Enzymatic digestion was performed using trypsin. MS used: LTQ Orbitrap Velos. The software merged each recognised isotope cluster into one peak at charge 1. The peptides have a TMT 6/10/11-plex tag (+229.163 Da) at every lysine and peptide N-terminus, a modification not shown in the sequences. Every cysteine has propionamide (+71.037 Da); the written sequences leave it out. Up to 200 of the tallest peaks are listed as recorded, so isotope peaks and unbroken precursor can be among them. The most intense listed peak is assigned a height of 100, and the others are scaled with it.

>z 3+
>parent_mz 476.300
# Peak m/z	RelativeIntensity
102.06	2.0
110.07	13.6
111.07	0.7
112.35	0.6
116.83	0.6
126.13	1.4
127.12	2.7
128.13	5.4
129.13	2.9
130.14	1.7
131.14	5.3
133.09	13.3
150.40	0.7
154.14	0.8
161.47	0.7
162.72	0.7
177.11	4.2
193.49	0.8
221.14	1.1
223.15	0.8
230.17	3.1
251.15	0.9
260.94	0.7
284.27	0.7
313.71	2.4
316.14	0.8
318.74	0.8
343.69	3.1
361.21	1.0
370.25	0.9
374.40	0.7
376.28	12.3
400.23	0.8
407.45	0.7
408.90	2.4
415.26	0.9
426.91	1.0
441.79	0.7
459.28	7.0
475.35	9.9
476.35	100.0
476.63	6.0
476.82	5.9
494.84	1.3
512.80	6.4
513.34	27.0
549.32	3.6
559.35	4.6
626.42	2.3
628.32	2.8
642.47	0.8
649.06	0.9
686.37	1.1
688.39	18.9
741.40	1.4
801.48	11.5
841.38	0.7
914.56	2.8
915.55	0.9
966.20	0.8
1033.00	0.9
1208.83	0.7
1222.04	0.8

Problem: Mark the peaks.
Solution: y1 376.28, y2 513.34, y3 626.42, y3 2+ 313.71, y4 2+ 370.25, b1 361.21, b3 559.35, b4 688.39, b5 801.48, b6 914.56, internal LH 251.15, immonium E 102.06, immonium H 110.07, intact tag 230.17, reporter 126.13, reporter 127.12, reporter 128.13, reporter 129.13, reporter 130.14, reporter 131.14, immonium H iso1 111.07

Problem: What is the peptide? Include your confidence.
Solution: MVVELLHK
Reliability: 0.99
Also possible: none found

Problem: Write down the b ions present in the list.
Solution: b1, b3, b4, b5 and b6.

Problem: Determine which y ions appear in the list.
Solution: y1, y2, y3 and y4.